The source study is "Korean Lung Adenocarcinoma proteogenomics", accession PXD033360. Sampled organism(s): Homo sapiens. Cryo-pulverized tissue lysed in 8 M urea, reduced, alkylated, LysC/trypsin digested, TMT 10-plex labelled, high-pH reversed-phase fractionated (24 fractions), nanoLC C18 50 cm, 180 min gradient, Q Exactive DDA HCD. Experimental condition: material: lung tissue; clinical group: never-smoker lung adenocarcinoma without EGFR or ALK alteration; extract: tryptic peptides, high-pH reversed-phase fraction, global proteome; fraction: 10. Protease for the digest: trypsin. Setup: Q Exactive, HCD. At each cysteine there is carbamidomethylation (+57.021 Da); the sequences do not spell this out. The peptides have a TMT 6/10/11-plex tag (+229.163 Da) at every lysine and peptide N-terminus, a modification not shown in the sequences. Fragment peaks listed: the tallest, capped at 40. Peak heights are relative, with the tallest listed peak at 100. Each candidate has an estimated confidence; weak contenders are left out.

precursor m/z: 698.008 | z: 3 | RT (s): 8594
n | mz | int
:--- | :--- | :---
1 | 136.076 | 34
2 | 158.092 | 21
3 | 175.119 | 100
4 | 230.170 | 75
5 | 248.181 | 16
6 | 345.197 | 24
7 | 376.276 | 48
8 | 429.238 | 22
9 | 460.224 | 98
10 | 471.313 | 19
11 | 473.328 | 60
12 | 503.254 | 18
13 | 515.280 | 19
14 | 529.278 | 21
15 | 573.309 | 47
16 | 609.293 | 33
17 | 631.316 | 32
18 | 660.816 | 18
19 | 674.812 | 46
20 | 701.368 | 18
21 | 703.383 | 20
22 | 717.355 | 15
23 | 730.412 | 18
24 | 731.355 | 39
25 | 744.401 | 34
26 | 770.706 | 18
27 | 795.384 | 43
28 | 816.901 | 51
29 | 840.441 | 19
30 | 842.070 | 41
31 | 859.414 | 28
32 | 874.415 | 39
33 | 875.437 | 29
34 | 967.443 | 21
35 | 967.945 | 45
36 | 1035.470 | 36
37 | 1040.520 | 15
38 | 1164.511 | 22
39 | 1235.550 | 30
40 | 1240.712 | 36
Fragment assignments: {"y1": 175.119, "y4": 503.254, "y5": 631.316, "y6": 744.401, "y7": 875.437, "y8": 1035.470, "y9": 1164.511, "y10": 1235.550, "y13++": 816.901, "y14++": 874.415, "b1": 345.197, "b2": 460.224, "b3": 573.309, "b4": 701.368, "b5++": 429.238, "b7++": 529.278, "b8++": 609.293, "b9++": 674.812, "b10++": 731.355, "b11++": 795.384, "b12++": 859.414, "y1-NH3": 158.092, "b5-NH3": 840.441, "b7-NH3": 1040.520, "tag ion": 230.170}
Peptide call: DDIQRAECMLQQAER (prob. 0.99)
PTMs: only the fixed ones
Explained intensity: 69%
Protein: Plastin-2 (LCP1, P13796)
Protein positions: 329-343
Order not fixed by the main ion series: A13-E14